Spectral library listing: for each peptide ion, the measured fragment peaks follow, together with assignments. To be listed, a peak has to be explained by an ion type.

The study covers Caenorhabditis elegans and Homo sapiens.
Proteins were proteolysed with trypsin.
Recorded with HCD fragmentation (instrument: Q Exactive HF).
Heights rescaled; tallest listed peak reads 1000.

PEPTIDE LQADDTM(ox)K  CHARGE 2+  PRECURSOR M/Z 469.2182
- 84.045[111] Q-NH3 immonium
- 84.081[180] K-NH3 immonium
- 86.097[1000] L/I immonium
- 88.040[58] D immonium
- 101.072[72] Q immonium
- 129.103[258] y1-H2O
- 130.087[127] y1-NH3
- 147.113[205] y1
- 225.123[110] b2-NH3
- 242.150[196] b2
- 294.148[60] y2
- 395.198[81] y3
- 403.669[55] y7-H2O++
- 632.290[229] y6-CH4SO
- 696.286[147] y6
Reliability: 99%

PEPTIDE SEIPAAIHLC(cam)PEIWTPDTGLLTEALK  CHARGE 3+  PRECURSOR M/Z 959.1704
- 213.087[125] int(PD)
- 217.082[869] b2
- 227.103[158] int(PE)
- 240.135[124] int(PAA)
- 314.134[108] int(TPD)
- 330.167[112] b3
- 331.235[75] y3
- 353.219[77] int(IPAA)
- 484.241[117] int(PDTGL)
- 490.278[175] int(PAAIH)
- 561.326[197] y5
- 570.319[82] y11-H2O++
- 579.323[247] y11++
- 597.325[108] int(PDTGLL)
- 603.364[197] int(PAAIHL)
- 674.411[164] y6
- 819.437[107] b8
- 844.517[138] y8
- 932.523[110] b9
- 945.563[269] y9
- 1060.590[154] y10
- 1092.551[198] b10
- 1157.643[1000] y11
- 1258.690[249] y12
- 1273.677[87] y23++
- 1318.647[178] b12
- 1431.729[224] b13
- 1444.765[144] y13
- 1783.941[76] y16
Reliability: 99%